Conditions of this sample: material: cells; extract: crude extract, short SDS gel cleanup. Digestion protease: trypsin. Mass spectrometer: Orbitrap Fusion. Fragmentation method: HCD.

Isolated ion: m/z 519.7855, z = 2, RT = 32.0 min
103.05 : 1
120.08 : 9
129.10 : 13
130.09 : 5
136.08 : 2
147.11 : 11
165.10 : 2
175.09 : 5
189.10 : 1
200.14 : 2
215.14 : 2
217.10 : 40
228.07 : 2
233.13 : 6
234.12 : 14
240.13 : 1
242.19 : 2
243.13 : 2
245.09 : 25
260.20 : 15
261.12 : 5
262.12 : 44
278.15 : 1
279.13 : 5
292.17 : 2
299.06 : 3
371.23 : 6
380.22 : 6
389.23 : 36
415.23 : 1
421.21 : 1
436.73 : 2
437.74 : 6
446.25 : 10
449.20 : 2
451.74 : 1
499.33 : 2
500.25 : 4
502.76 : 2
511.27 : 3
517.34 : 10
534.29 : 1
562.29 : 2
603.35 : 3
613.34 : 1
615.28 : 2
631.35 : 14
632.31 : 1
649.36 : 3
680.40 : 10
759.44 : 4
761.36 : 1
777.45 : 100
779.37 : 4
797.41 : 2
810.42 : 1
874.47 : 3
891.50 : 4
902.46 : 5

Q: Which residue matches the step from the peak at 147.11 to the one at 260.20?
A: The interval measures 113.09 and matches leucine or isoleucine (L/I), residue mass 113.08.

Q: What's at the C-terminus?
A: Residue: lysine (K).

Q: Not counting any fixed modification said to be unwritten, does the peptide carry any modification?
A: No, there is none to report.

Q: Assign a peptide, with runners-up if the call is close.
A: FNPYKELK 0.99

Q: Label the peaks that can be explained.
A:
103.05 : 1 none
120.08 : 9 F immonium
129.10 : 13 y1-H2O
130.09 : 5 y1-NH3
136.08 : 2 Y immonium
147.11 : 11 y1
165.10 : 2 none
175.09 : 5 none
189.10 : 1 none
200.14 : 2 none
215.14 : 2 internal-EL-CO
217.10 : 40 none
228.07 : 2 none
233.13 : 6 internal-PY-CO
234.12 : 14 a2
240.13 : 1 none
242.19 : 2 y2-H2O
243.13 : 2 internal-EL
245.09 : 25 b2-NH3
260.20 : 15 y2
261.12 : 5 internal-PY
262.12 : 44 b2
278.15 : 1 none
279.13 : 5 none
292.17 : 2 internal-YK
299.06 : 3 none
371.23 : 6 y3-H2O
380.22 : 6 y6-H2O 2+
389.23 : 36 y6 2+
415.23 : 1 none
421.21 : 1 internal-YKE
436.73 : 2 none
437.74 : 6 y7-NH3 2+
446.25 : 10 y7 2+
449.20 : 2 none
451.74 : 1 none
499.33 : 2 y4-H2O
500.25 : 4 none
502.76 : 2 none
511.27 : 3 prec-NH3 2+
517.34 : 10 y4
534.29 : 1 internal-YKEL
562.29 : 2 none
603.35 : 3 none
613.34 : 1 none
615.28 : 2 none
631.35 : 14 internal-PYKEL
632.31 : 1 none
649.36 : 3 none
680.40 : 10 y5
759.44 : 4 y6-H2O
761.36 : 1 b6-H2O
777.45 : 100 y6
779.37 : 4 b6
797.41 : 2 none
810.42 : 1 none
874.47 : 3 y7-NH3
891.50 : 4 y7
902.46 : 5 none

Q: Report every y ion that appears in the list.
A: y1, y2, y4, y5, y6 and y7.